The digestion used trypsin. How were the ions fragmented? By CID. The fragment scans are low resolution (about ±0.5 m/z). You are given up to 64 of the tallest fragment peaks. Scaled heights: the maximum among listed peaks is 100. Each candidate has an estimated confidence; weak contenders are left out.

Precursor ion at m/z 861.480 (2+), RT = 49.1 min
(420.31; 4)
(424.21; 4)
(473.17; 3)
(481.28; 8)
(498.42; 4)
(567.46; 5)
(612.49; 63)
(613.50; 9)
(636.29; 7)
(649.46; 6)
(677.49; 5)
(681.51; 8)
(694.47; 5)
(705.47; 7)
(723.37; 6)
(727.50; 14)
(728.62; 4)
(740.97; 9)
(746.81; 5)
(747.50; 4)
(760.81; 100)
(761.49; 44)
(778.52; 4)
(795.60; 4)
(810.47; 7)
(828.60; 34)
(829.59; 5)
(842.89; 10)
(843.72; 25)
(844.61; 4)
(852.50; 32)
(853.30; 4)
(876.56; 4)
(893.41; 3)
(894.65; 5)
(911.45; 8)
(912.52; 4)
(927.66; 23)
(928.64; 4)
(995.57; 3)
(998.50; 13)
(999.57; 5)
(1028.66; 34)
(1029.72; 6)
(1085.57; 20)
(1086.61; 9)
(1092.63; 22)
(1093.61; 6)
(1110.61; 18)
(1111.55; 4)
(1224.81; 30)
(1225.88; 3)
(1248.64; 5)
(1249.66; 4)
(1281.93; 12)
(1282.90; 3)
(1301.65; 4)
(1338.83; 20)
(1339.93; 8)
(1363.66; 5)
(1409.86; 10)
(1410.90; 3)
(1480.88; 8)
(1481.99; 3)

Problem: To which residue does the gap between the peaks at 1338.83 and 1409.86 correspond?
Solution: The step is 71.03; alanine (A) has residue mass 71.04 and matches it.

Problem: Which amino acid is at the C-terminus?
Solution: Arginine, i.e. R.

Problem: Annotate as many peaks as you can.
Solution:
y5 612.49
y7 828.60
y9 1028.66
prec-H2O++ 852.50
y11 1224.81
y8 927.66
b12-H2O 1092.63
y13 1338.83
b12 1110.61
y6 727.50
y12 1281.93
y14 1409.86
y15++ 740.97
y5 M+1 613.50
y15 1480.88
b6-NH3 481.28
y13 M+1 1339.93
y14++ 705.47
y7-H2O 810.47
y9 M+1 1029.72
b10 894.65
b8-NH3 677.49
b8 694.47
a7 567.46
y7 M+1 829.59
y8 M+1 928.64
b10-H2O 876.56
b12 M+1 1111.55
b5-NH3 424.21
b9-NH3 778.52
b9 795.60
y6 M+1 728.62
y11 M+1 1225.88
y12 M+1 1282.90
y15 M+1 1481.99
y14 M+1 1410.90
b11 995.57

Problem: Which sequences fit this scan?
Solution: QIAAGGPVTVTDPNIIR
Match probability: 0.99

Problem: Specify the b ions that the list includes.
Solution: b8, b9, b10, b11 and b12.

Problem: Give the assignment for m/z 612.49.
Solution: At m/z 612.49 the ion is y5, which denotes the last 5 residues (PNIIR), charge 1+.

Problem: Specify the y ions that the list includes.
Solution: y5, y6, y7, y8, y9, y11, y12, y13, y14 and y15.